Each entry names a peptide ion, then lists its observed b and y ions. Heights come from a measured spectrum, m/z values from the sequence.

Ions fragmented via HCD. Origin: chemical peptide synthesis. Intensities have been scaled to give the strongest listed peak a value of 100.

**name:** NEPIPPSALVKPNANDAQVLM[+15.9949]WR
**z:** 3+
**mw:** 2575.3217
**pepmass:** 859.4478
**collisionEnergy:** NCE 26
Peak m/z | relative abundance | annotation
1062.057 | 100 | y19++
1167.125 | 21 | y21++
341.146 | 18 | b3+
244.093 | 16 | b2+
454.230 | 12 | b4+
1013.531 | 9 | y18++
1430.685 | 4 | y12+
919.482 | 3 | y7+
919.488 | 3 | b9+
848.445 | 3 | y6+
720.386 | 2 | y5+
621.318 | 2 | y4+
1118.599 | 2 | y20++
779.893 | 2 | y13++
1558.779 | 2 | y13+
965.004 | 2 | y17++
1034.509 | 2 | y8+
715.846 | 2 | y12++
508.234 | 1 | y3+
921.488 | 1 | y16++
175.119 | 1 | y1+
551.282 | 1 | b5+
1148.552 | 1 | y9+
829.428 | 1 | y14++
829.431 | 1 | b16++
806.404 | 1 | b8+
//

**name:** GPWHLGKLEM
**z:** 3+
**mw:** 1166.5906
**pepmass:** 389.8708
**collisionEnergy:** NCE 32
Peak m/z | relative abundance | annotation
150.058 | 100 | y1+
414.226 | 72 | y7++
577.301 | 67 | y5+
690.385 | 48 | y6+
155.081 | 46 | b2+
507.265 | 39 | y8++
827.444 | 29 | y7+
296.156 | 26 | b5++
591.304 | 16 | b5+
478.220 | 14 | b4+
520.280 | 13 | y4+
648.325 | 8 | b6+
555.792 | 8 | y9++
279.101 | 7 | y2+
392.185 | 7 | y3+
239.614 | 5 | b4++
//

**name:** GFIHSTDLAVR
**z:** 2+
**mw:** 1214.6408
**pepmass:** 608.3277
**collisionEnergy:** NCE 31
Peak m/z | relative abundance | annotation
761.415 | 100 | y7+
449.741 | 80 | y8++
898.474 | 65 | y8+
458.309 | 30 | y4+
674.383 | 29 | y6+
175.119 | 24 | y1+
455.240 | 17 | b4+
205.097 | 16 | b2+
506.283 | 14 | y9++
942.468 | 8 | b9+
542.272 | 7 | b5+
573.336 | 6 | y5+
1011.558 | 5 | y9+
758.347 | 4 | b7+
345.224 | 3 | y3+
274.187 | 3 | y2+
318.181 | 3 | b3+
471.738 | 2 | b9++
579.817 | 2 | y10++
1041.536 | 1 | b10+
//

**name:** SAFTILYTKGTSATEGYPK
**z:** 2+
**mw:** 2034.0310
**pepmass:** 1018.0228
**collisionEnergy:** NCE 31
Peak m/z | relative abundance | annotation
244.166 | 100 | y2+
1010.479 | 46 | y10+
407.193 | 40 | b4+
1239.622 | 36 | y12+
1402.685 | 31 | y13+
1138.574 | 20 | y11+
520.277 | 20 | b5+
306.145 | 19 | b3+
633.361 | 18 | b6+
464.250 | 18 | y4+
1515.769 | 15 | y14+
758.388 | 12 | y14++
953.457 | 11 | y9+
694.341 | 9 | y6+
865.454 | 8 | y16++
147.113 | 7 | y1+
852.410 | 7 | y8+
814.930 | 6 | y15++
593.293 | 6 | y5+
620.314 | 5 | y12++
159.076 | 5 | b2+
1628.817 | 3 | b16+
1628.853 | 3 | y15+
796.424 | 2 | b7+
701.846 | 2 | y13++
765.378 | 2 | y7+
897.472 | 2 | b8+
938.988 | 2 | y17++
//

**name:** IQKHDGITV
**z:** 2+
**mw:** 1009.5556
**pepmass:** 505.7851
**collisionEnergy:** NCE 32
Peak m/z | relative abundance | annotation
219.134 | 100 | y2+
792.436 | 38 | b7+
769.420 | 33 | y7+
447.246 | 22 | b8++
118.086 | 18 | y1+
449.243 | 17 | y8++
897.479 | 17 | y8+
679.352 | 17 | b6+
242.150 | 15 | b2+
396.722 | 14 | b7++
641.325 | 12 | y6+
110.071 | 5 | H immonium
//

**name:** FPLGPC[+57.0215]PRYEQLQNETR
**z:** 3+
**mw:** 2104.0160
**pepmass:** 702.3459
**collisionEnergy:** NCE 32
Peak m/z | relative abundance | annotation
874.413 | 100 | y14++
930.955 | 71 | y15++
845.902 | 33 | y13++
979.481 | 18 | y16++
245.128 | 16 | b2+
276.167 | 11 | y2+
415.234 | 5 | b4+
175.119 | 4 | y1+
647.311 | 4 | y5+
519.252 | 3 | y4+
358.213 | 3 | b3+
888.453 | 3 | y7+
797.376 | 1 | y12++
760.395 | 1 | y6+
//

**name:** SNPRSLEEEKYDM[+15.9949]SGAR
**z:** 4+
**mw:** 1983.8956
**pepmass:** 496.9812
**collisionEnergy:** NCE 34
Peak m/z | relative abundance | annotation
595.281 | 100 | y15+++
815.335 | 37 | y7+
202.082 | 33 | b2+
652.272 | 27 | y6+
390.210 | 23 | y4+
537.245 | 19 | y5+
303.178 | 17 | y3+
536.740 | 13 | y9++
472.219 | 12 | y8++
633.295 | 9 | y16+++
601.261 | 8 | y10++
175.119 | 8 | y1+
246.156 | 5 | y2+
943.430 | 4 | y8+
604.269 | 4 | b16+++
655.352 | 2 | b6+
765.841 | 2 | y13++
542.268 | 2 | b5+
724.836 | 2 | b12++
408.171 | 2 | y7++
455.236 | 1 | b4+
//

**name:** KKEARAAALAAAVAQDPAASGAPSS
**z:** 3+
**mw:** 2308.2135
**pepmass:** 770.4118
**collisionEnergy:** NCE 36
Peak m/z | relative abundance | annotation
290.135 | 100 | y3+
576.846 | 37 | b12++
783.442 | 20 | b16++
626.380 | 19 | b13++
541.327 | 18 | b11++
129.102 | 16 | b2++
661.899 | 11 | b14++
193.082 | 10 | y2+
1010.550 | 10 | b22++
505.809 | 9 | b10++
725.928 | 7 | b15++
975.032 | 4 | b21++
361.172 | 4 | y4+
867.487 | 4 | b18++
1152.685 | 4 | b12+
903.005 | 3 | b19++
1251.753 | 3 | b13+
613.378 | 3 | b5+
470.290 | 3 | b9++
1081.648 | 2 | b11+
826.489 | 2 | b8+
744.352 | 2 | y9+
505.225 | 2 | y6+
755.452 | 2 | b7+
1565.876 | 2 | b16+
576.262 | 1 | y7+
1322.790 | 1 | b14+
106.050 | 1 | y1+
413.748 | 1 | b8++
257.197 | 1 | b2+
//

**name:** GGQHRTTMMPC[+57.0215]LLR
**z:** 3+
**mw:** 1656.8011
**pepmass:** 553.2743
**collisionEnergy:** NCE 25
Peak m/z | relative abundance | annotation
658.370 | 100 | y5+
500.726 | 51 | b9++
435.206 | 48 | b8++
329.689 | 45 | y5++
708.357 | 22 | y11++
369.686 | 18 | b7++
1000.445 | 15 | b9+
869.405 | 13 | b8+
789.411 | 13 | y6+
561.318 | 11 | y4+
639.828 | 10 | y10++
395.209 | 9 | y6++
920.451 | 6 | y7+
175.119 | 5 | y1+
319.162 | 4 | b6++
772.386 | 3 | y12++
549.253 | 3 | b10++
268.638 | 3 | b5++
629.268 | 3 | b11++
401.287 | 3 | y3+
738.364 | 2 | b7+
685.810 | 2 | b12++
288.203 | 2 | y2+
243.109 | 2 | b3+
380.168 | 2 | b4+
115.050 | 2 | b2+
1021.499 | 1 | y8+
1122.547 | 1 | y9+
536.269 | 1 | b5+
742.352 | 1 | b13++
637.316 | 1 | b6+
511.253 | 1 | y8++
//